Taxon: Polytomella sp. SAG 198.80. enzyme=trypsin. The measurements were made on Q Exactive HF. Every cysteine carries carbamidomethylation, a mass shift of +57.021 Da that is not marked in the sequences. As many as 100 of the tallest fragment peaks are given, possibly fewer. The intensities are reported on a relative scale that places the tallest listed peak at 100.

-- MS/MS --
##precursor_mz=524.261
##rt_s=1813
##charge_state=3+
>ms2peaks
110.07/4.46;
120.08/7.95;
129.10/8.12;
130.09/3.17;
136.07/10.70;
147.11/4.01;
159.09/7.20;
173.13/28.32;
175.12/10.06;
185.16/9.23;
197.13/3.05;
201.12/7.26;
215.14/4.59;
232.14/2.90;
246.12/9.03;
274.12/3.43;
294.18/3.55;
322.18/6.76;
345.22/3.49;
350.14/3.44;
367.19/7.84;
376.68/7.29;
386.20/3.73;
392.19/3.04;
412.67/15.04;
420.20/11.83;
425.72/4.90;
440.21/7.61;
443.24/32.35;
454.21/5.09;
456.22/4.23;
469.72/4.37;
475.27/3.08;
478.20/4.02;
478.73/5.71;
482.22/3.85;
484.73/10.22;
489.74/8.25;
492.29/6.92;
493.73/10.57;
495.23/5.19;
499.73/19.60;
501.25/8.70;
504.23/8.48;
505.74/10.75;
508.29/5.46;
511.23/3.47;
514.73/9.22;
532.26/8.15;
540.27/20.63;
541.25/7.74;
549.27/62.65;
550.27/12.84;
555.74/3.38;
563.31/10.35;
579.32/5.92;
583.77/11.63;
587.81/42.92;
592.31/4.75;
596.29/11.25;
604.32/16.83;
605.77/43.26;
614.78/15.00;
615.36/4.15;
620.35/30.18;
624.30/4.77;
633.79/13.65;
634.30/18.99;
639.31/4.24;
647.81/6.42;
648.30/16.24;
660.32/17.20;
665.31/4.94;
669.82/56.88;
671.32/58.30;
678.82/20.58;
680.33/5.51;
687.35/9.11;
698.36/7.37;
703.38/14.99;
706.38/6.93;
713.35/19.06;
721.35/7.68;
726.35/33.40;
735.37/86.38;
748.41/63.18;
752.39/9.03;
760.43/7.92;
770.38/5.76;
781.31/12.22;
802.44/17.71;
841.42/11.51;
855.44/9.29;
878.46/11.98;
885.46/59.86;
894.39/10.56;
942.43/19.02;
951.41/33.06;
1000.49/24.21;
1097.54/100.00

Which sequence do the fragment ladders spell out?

In neutral form, the 3+ precursor at m/z 524.261 has a mass of 1569.761 Da.

y ladder from the C-terminus, baseline water + proton = 19.018:
y1 175.12: +156.10 = R
y2 232.14: +57.02 = G
y3 345.22: +113.08 = L/I
y4 492.29: +147.07 = F
y5 620.35: +128.06 = Q
y6 748.41: +128.06 = Q
y7 885.46: +137.05 = H
y8 1000.49: +115.03 = D
y9 1097.54: +97.05 = P
Beyond the last y ion, up to the whole peptide (MH+): 473.23 = an unassigned stretch

These steps get as far as [473.23]PDHQQFLGR, leaving the gaps open. L = Leu or Ile.

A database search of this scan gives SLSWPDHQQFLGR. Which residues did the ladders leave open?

- SLSW: calculated 473.227, observed 473.23
Total: 1569.769 Da calculated, 1569.761 Da from the precursor.

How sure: almost certain
Identified fragments: 110.07 = imm. H, 120.08 = imm. F, 159.09 = imm. W, 173.13 = a2, 175.12 = y1, 201.12 = b2, 232.14 = y2, 345.22 = y3, 350.14 = PDH internal, 443.24 = y7^2, 456.22 = b4-H2O, 478.20 = PDHQ internal, 492.29 = y4, 540.27 = y9-H2O^2, 541.25 = HQQF internal, 549.27 = y9^2, 620.35 = y5, 748.41 = y6, 885.46 = y7, 1000.49 = y8, 1097.54 = y9